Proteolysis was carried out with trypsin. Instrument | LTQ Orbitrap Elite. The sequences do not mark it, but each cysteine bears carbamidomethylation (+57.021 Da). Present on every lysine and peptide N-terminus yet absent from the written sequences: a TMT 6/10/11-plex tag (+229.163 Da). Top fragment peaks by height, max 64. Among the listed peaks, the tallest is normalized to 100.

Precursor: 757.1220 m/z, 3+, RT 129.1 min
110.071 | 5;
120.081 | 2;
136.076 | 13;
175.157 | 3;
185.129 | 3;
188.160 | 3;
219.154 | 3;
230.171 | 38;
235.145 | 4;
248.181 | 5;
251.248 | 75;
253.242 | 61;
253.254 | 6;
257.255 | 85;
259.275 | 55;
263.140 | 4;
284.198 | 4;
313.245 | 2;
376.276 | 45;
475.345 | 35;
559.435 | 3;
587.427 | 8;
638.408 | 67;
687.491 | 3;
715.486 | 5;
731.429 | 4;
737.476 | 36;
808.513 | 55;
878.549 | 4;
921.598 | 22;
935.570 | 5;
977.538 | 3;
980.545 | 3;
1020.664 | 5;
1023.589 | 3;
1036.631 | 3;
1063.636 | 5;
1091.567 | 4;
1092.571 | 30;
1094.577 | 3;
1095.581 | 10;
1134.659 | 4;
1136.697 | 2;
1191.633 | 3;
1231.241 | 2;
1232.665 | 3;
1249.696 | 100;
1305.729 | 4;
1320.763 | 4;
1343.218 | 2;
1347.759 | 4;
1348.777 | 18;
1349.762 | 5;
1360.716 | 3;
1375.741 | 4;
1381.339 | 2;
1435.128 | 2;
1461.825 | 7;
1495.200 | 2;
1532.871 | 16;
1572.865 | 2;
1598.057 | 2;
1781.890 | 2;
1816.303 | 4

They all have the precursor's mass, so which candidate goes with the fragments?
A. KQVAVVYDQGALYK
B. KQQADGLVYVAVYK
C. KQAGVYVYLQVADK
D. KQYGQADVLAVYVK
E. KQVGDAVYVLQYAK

Select D (KQYGQADVLAVYVK).

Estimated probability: 99%
Peak identities:
376.276 → y1
475.345 → y2
638.408 → y3
737.476 → y4
808.513 → y5
921.598 → y6
1020.664 → y7
587.427 → b1
715.486 → b2
878.549 → b3
935.570 → b4
1063.636 → b5
1134.659 → b6
1249.696 → b7
1348.777 → b8
731.429 → b9++
1532.871 → b10
1232.665 → b7-NH3
559.435 → a1
687.491 → a2
1320.763 → a8
185.129 → internal-LA
235.145 → internal-VY-CO
263.140 → internal-VY
284.198 → internal-VLA
136.076 → immonium Y
230.171 → cleaved tag